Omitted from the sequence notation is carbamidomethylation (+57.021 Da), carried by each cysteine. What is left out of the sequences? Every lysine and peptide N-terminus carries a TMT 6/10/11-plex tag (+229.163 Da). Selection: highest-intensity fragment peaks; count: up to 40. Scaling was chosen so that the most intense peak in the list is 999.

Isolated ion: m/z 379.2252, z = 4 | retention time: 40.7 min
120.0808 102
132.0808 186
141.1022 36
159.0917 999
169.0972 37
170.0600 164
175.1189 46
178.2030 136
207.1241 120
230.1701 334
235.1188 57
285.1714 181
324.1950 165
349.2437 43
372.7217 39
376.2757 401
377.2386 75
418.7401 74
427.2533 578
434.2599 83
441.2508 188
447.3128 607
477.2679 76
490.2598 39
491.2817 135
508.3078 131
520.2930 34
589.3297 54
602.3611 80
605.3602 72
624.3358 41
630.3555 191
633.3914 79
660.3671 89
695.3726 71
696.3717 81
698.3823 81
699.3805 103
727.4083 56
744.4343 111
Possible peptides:
1. FGGRPHWAK, probability 99%
Theoretical neutral mass: 1512.8719 Da | Precursor error: -0.2 ppm | Intensity explained: 61% | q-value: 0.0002 | Protein: L-gulonolactone oxidase (Gulo, P58710) | Residues: 390-398 | Observed mass: 1512.872 Da | Order not shown by the fragments: none
Peak labels: imm(W) = 159.09 | y2 = 447.31 | y1 = 376.28 | intact tag = 230.17 | b4-NH3 = 630.36 | b6++ = 441.25 | b4++ = 324.20 | b3 = 491.28 | int(PH-CO) = 207.12 | b5 = 744.43 | imm(F) = 120.08 | b2 = 434.26 | y3 = 633.39 | b1 = 377.24 | int(PH) = 235.12 | b5-NH3 = 727.41 | a1 = 349.24 | b5++ = 372.72

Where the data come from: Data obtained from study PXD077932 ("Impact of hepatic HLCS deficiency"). Material from Mus musculus was analysed. Experimental condition: run type: fraction series; material: liver; genotype: Hlcs floxed; time: 24 h fasted; tmt mix: eGFP-injected control and iCre-injected Hlcs liver knockout; fraction: 12. Protease for the digest: trypsin. Acquisition details: instrument Orbitrap Fusion Lumos, fragmentation HCD.